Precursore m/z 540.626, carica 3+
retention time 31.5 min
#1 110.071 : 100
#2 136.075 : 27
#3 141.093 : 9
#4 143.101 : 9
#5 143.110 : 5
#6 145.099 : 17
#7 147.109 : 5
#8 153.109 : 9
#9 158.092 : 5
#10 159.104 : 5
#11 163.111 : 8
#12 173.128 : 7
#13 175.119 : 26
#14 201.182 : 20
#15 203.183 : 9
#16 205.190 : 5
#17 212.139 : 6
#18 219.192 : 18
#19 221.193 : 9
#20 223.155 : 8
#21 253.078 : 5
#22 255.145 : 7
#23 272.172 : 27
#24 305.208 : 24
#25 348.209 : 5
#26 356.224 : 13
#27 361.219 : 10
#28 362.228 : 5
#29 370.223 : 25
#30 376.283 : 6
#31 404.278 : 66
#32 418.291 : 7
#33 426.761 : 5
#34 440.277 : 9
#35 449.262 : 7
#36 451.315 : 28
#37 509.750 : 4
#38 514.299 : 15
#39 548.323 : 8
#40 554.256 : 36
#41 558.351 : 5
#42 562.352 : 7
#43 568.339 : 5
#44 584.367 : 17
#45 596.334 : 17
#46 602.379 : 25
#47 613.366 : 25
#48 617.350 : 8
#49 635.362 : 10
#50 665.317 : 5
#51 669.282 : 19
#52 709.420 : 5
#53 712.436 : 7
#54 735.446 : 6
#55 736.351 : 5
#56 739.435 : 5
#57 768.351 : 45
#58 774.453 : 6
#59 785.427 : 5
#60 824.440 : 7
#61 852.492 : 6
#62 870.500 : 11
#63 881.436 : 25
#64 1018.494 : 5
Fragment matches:
mz,ion
110.071,immonium H
136.075,immonium Y
158.092,y1-NH3
175.119,y1
361.219,b4-H2O 2+
370.223,b4 2+
376.283,a1
404.278,b1
426.761,b5 2+
509.750,y8 2+
554.256,y4
584.367,b3-H2O
602.379,b3
669.282,y5
739.435,b4
768.351,y6
881.436,y7
1018.494,y8
Interpretation: [iTRAQ8plex]-VPTHIVDYSER, confident, 99%
PTMs: an iTRAQ 8-plex tag on the N-terminus
Chemical formula: C65[13C]7H114N19[15N]O22
Calculated monoisotopic mass: 1618.8622 Da
Backbone bonds with an ion: 7 of 10
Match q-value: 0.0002
Protein: Mitochondrial Rho GTPase 2 (C7M84_015600, A0A3R7PC53)
Location: 25-35
Protein's organism: Penaeus vannamei
Precursor neutral mass: 1618.856 Da
Order not shown by the fragments: P2-T3, Y8-E10

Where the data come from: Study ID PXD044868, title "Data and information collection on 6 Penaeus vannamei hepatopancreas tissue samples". Source species: Penaeus vannamei. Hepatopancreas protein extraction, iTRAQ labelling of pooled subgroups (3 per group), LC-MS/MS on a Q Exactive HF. Experimental condition: material: hepatopancreas; treatment: white spot syndrome virus infection; time: 12 h post infection. The digest was prepared with trypsin. The spectra were recorded on Q Exactive HF.